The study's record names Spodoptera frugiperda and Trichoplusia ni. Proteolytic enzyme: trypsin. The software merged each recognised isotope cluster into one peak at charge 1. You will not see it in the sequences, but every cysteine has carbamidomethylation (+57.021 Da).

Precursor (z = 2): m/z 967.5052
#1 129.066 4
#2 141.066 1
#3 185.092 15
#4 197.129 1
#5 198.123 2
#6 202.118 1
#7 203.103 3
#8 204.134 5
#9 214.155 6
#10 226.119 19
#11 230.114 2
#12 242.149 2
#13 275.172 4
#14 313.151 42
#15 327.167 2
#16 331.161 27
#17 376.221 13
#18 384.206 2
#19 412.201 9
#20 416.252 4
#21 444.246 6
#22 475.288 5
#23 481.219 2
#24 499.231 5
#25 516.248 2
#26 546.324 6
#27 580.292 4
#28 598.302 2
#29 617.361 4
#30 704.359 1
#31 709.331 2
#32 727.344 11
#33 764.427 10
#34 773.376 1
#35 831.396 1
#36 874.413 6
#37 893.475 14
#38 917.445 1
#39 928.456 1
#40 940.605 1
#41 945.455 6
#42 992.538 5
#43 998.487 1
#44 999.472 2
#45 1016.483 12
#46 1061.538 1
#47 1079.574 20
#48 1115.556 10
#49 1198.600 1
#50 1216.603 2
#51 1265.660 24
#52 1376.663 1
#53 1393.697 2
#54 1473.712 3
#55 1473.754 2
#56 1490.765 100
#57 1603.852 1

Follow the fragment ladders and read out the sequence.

The precursor sits at m/z 967.5052 with charge 2+, so the neutral mass is 1932.996 Da.

For the y series, read from the C-terminus and start from water plus a proton (19.018):
y2 204.134: +185.116 = a gap consistent with G + K
y3 275.172: +71.038 = A
y4 376.221: +101.049 = T
y5 475.288: +99.067 = V
y6 546.324: +71.036 = A
y7 617.361: +71.037 = A
y8 764.427: +147.066 = F
y9 893.475: +129.048 = E
y10 992.538: +99.063 = V
y11 1079.574: +87.036 = S
y12 1265.660: +186.086 = W
y14 1490.765: +225.105 = a gap consistent with P + Q
y15 1603.852: +113.087 = L/I
Taking the last y ion from MH+ leaves 330.15 = a gap, left open

The b series is read from the N-terminus and starts from a proton (1.007):
b2 203.103: +202.096 = a gap consistent with A + M, or T + T
b3 331.161: +128.058 = Q
b4 444.246: +113.085 = L/I

Combined: {202.096}QL{225.105}WSVEFAAVTA{185.116}. These steps give only the mass of each gap. L stands for leucine or isoleucine, which have the same mass.

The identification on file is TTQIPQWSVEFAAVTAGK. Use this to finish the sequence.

TT accounts for the 202.096 gap (calc. 202.095).
PQ accounts for the 225.105 gap (calc. 225.111).
GK accounts for the 185.116 gap (calc. 185.116).
The peptide's calculated mass is 1932.995 Da.

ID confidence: very high, 99%
Explained peaks:
y(2)	204.134
y(3)	275.172
y(4)	376.221
y(5)	475.288
y(6)	546.324
y(7)	617.361
y(8)	764.427
y(9)	893.475
y(10)	992.538
y(11)	1079.574
y(12)	1265.660
y(14)	1490.765
y(15)	1603.852
b(2)	203.103
b(3)	331.161
b(4)	444.246
b(2)-H2O	185.092
b(3)-H2O	313.151
a(4)	416.252
int(AG)	129.066
int(PQ-CO)	198.123
int(TQ-CO)	202.118
int(QI-CO)	214.155
int(PQ)	226.119
int(TQ)	230.114
int(QI)	242.149
int(PQW)	412.201
int(PQWS)	499.231
int(PQWSV)	598.302
int(PQWSVE)	727.344